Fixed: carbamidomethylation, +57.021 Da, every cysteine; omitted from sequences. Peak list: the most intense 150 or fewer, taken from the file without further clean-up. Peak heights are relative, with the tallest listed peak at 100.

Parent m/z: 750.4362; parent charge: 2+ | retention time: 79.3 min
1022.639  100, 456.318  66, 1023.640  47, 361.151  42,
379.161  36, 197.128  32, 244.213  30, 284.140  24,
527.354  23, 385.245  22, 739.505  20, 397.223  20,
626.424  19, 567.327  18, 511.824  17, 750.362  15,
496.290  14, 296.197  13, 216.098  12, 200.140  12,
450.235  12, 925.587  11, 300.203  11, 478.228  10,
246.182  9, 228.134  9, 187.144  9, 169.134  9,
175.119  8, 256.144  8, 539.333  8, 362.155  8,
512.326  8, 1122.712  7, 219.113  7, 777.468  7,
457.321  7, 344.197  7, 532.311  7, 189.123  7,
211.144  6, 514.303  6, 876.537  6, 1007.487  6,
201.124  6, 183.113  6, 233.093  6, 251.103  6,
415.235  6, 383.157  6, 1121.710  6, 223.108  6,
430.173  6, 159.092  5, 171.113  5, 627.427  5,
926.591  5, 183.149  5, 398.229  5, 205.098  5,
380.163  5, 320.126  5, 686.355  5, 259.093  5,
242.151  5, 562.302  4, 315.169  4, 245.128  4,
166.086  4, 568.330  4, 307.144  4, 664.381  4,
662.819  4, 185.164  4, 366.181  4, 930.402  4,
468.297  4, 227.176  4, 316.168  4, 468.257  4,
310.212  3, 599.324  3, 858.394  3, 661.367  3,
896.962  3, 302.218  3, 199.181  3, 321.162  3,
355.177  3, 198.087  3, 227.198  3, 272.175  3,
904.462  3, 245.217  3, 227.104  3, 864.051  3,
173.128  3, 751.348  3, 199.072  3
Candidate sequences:
1) YSQVPWIVAPIVK (confident, 99%)
Mass error: +2.0 ppm; Bonds covered: 9 of 12; From protein: Non-canonical E2 ubiquitin-conjugating enzyme C-terminal domain-containing protein (EHI_039040, C4LZS5); Neutral mass: 1498.858 Da
Assigned peaks:
y2 246.182
y4 456.318
y5 527.354
y6 626.424
y7 739.505
y8 925.587
y9 1022.639
y9(2+) 511.824
y10 1121.710
b2 251.103
b3 379.161
b4 478.228
b2-H2O 233.093
b3-H2O 361.151
a2 223.108
a4 450.235
internal VP-CO 169.134
internal VA 171.113
internal PI-CO 183.149
internal VP 197.128
internal SQ-H2O 198.087
internal QV-CO 200.140
internal PI 211.144
internal SQ 216.098
internal QV 228.134
internal PW-CO 256.144
internal PW 284.140
internal PIV 310.212
internal SQV 315.169
internal PWI 397.223
internal VPWI 496.290
internal PWIVA 567.327
internal PWIVAP 664.381
imm(W) 159.092
b3-H2O M+1 362.155
b3 M+1 380.163
internal PWI M+1 398.229
y4 M+1 457.321
y9(2+) M+1 512.326
internal PWIVA M+1 568.330
y6 M+1 627.427
y8 M+1 926.591
y9 M+1 1023.640
y10 M+1 1122.712

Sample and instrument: Sample origin: Entamoeba histolytica HM-1:IMSS. The sample: strain: HM-1:IMSS; material: trophozoites; genotype: HA-EhRacM overexpression; treatment: DSP crosslinking; medium: BIS medium; extract: anti-HA co-immunoprecipitation eluate. The enzyme used for digestion was trypsin. Instrument of acquisition: Orbitrap Fusion Lumos.